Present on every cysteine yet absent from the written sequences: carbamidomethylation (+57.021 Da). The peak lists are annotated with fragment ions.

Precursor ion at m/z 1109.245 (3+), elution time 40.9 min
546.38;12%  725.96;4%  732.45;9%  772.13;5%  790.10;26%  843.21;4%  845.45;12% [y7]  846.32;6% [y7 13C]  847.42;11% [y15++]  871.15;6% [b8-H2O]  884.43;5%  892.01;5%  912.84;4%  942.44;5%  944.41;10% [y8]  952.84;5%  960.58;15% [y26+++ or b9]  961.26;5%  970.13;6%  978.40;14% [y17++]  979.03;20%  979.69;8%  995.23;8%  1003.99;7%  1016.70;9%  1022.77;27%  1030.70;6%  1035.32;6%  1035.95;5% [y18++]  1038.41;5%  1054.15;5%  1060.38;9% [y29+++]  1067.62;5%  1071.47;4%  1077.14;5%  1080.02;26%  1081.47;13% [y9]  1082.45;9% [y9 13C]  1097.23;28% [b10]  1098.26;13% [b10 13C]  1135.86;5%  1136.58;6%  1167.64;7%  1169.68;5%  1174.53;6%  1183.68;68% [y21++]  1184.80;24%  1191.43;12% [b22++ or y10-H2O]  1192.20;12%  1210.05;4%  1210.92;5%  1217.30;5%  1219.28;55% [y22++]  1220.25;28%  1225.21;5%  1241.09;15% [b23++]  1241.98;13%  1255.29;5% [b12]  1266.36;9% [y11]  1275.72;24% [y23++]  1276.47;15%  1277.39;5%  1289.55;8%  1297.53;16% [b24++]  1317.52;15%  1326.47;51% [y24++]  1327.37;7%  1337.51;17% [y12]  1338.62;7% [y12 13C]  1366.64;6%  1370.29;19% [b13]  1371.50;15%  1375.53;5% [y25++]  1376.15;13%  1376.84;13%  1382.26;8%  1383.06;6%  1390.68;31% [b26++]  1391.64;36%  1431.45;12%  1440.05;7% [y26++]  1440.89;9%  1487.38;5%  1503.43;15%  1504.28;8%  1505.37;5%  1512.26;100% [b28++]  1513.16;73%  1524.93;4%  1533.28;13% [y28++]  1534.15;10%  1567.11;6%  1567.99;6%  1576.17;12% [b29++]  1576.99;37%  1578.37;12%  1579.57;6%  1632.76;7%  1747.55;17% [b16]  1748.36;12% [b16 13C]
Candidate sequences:
1) FLGEEVTLAHASDYVDKLAGQHVIADQDKR	secure
Calculated monoisotopic mass: 3324.6739 Da
Intensity explained: 47%
Bond coverage: 22 of 29
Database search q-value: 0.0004
Measured neutral mass: 3324.713 Da
Order taken from the database: G3-E4, A11-S12, Y14-V15, K17-L18, G20-Q21, A25-D26, Q27-D28

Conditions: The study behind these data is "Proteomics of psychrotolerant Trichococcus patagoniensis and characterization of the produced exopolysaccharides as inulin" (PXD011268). Species: Trichococcus patagoniensis. Experimental condition: strain: DSM 18806T; material: cells; treatment: growth at 30 °C; extract: French press lysate, in-gel tryptic digest; fraction: gel slice a. The protease here was trypsin. How were the spectra acquired? On LTQ Orbitrap, using CID. Fragment tolerance: 0.5 m/z.